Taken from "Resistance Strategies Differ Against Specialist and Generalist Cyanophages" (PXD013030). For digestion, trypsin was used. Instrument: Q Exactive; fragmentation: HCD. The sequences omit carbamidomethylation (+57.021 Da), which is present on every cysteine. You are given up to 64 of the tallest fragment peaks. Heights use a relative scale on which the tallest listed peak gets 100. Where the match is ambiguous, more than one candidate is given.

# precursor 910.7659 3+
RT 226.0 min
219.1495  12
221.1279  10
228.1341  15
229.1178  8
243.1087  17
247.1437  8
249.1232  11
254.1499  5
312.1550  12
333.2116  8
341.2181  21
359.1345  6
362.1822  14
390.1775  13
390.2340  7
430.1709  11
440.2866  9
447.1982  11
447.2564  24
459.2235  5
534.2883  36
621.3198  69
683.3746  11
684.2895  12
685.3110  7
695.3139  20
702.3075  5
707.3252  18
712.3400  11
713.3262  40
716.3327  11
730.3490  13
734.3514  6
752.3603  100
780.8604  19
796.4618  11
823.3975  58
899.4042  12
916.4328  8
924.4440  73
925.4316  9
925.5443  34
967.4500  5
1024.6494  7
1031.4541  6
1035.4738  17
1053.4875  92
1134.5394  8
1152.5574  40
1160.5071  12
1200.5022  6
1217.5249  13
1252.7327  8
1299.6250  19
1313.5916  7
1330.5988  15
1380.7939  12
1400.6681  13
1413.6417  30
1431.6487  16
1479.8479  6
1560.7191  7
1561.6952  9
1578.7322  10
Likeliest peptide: AGNFGPSVWDEGLTFVETAMSSGGSVK
Estimated confidence: 0.99
Modified residues: none; Calculated monoisotopic mass: 2729.2643 Da; Precursor mass error: +4.2 ppm; Bond coverage: 20 of 26; Stretches of unproven order: A1-N3, P6-V8, S25-K27
Assignments:
- int. FV-28, 219.1495
- int. TF-28, 221.1279
- int. VE, 229.1178
- b3, 243.1087
- int. FV, 247.1437
- int. TF, 249.1232
- y3, 333.2116
- a4, 362.1822
- b4, 390.1775
- y4, 390.2340
- b5-17, 430.1709
- b5, 447.1982
- y5, 447.2564
- y6, 534.2883
- y7, 621.3198
- b8-18, 712.3400
- b8-17, 713.3262
- b8, 730.3490
- y8-18, 734.3514
- y8, 752.3603
- y9, 823.3975
- b9-17, 899.4042
- b9, 916.4328
- y10, 924.4440
- b10, 1031.4541
- y11-18, 1035.4738
- y11, 1053.4875
- y12-18, 1134.5394
- y12, 1152.5574
- b11, 1160.5071
- b12-17, 1200.5022
- b12, 1217.5249
- y13, 1299.6250
- b13, 1330.5988
- y14, 1400.6681
- b14-18, 1413.6417
- b14, 1431.6487
- b15-18, 1560.7191
- b15-17, 1561.6952
- b15, 1578.7322
Probably mixed in: INLVQDLVPILEQVAR (2+), giving b2 228.1341, b3 341.2181, b4 440.2866, b6 683.3746, y8 925.5443, y11 1252.7327, y13 1479.8479